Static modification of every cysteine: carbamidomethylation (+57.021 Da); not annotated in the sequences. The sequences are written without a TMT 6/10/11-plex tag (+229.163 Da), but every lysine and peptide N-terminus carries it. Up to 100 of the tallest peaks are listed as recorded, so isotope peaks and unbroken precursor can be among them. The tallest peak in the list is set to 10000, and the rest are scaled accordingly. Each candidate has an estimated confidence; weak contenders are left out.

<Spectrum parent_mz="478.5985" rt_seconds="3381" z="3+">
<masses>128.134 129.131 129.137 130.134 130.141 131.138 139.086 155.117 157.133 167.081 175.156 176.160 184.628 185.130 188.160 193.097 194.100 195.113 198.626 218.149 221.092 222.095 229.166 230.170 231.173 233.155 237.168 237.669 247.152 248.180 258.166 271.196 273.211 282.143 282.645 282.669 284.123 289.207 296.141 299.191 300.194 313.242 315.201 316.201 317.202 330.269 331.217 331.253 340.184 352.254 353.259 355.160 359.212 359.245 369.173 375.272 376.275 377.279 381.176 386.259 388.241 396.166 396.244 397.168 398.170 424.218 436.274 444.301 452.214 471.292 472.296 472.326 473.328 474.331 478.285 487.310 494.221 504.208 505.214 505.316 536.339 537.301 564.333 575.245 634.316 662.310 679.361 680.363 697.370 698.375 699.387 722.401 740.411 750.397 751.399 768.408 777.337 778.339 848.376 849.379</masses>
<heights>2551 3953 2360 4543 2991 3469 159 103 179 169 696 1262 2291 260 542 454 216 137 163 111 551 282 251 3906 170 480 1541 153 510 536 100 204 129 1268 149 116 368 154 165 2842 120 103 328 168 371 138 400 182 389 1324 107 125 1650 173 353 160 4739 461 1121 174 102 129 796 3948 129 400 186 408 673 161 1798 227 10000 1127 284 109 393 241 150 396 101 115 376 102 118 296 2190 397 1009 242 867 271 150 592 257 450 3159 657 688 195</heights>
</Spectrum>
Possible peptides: {"S[Phospho]PPADAIPK": 0.99}
Mods: phosphorylation on S1
Theoretical neutral mass: 1432.7733 Da
Explained intensity: 68%
Backbone bonds with an ion: 7 of 8
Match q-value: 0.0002
Residues the ladder does not order: P3-A4
Peak annotations: 128.134 (reporter), 129.131 (reporter), 129.137 (reporter), 130.134 (reporter), 130.141 (reporter), 131.138 (reporter), 157.133 (internal AI-28), 185.130 (internal AI), 195.113 (internal PP), 230.170 (intact tag), 231.173 (intact tag M+1), 237.168 (y2^2), 237.669 (y2^2 M+1), 284.123 (internal PAD), 355.160 (internal PADA), 359.245 (y1-17), 369.173 (a1), 376.275 (y1), 377.279 (y1 M+1), 381.176 (internal PPAD), 396.244 (b2-98), 397.168 (b1), 398.170 (b1 M+1), 452.214 (internal PPADA), 473.328 (y2), 474.331 (y2 M+1), 494.221 (b2), 564.333 (b4-98), 634.316 (a4), 662.310 (b4), 679.361 (b5-98), 680.363 (b5-98 M+1), 750.397 (b6-98), 751.399 (b6-98 M+1), 777.337 (b5), 778.339 (b5 M+1), 848.376 (b6), 849.379 (b6 M+1)

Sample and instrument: Organism(s): Homo sapiens. Sample details: strain: KKU-100; material: biliary tract cancer cells; extract: IMAC phosphopeptide enrichment. The proteins had been digested by trypsin. Instrument: Q Exactive.